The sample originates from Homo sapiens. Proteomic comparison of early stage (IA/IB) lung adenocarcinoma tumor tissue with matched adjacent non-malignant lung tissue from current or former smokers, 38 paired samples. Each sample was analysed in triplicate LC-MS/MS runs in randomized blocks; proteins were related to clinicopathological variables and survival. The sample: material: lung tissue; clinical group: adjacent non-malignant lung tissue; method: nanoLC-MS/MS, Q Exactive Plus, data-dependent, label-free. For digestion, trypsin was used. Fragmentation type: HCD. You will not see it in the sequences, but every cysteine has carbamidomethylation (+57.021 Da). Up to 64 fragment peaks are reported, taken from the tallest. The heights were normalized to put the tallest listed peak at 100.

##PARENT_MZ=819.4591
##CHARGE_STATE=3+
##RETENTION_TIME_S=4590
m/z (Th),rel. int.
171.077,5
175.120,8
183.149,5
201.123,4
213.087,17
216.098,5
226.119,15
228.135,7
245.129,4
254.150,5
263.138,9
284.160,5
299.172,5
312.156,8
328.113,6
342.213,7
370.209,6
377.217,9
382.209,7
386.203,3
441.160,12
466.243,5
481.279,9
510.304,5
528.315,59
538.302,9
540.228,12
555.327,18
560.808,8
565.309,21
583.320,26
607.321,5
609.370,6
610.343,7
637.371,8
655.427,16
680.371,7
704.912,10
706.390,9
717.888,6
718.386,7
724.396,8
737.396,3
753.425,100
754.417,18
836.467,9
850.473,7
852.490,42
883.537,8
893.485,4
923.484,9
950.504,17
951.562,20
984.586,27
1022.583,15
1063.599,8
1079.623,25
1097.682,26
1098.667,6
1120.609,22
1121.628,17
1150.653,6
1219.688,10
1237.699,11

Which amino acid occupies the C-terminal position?
Lysine, written K.

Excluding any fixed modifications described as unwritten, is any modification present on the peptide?
No, none to report.

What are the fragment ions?
int(SAG) 216.098
int(PQ) 226.119
int(GLG) 228.135
int(GVP) 254.150
int(GAGL) 299.172
a5 342.213
b5 370.209
y8^2 377.217
int(PGAGV) 382.209
b7-H2O 466.243
int(PGVGGL) 481.279
y6 528.315
a8 555.327
b8-H2O 565.309
b8 583.320
y14-H2O^2 610.343
b9 680.371
b10 737.396
y8 753.425
b11 836.467
y9 852.490
b12 893.485
b13 950.504
y10 951.562
b14 1063.599
y12 1079.623
b15 1120.609
y13 1150.653
b16 1219.688
y14 1237.699

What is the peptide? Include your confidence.
AGAGLGGVPGVGGLGVSAGAVVPQPGAGVK (high, 99%)

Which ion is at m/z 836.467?
The signal at m/z 836.467 is annotated b11: the first 11 residues (AGAGLGGVPGV), charge 1+.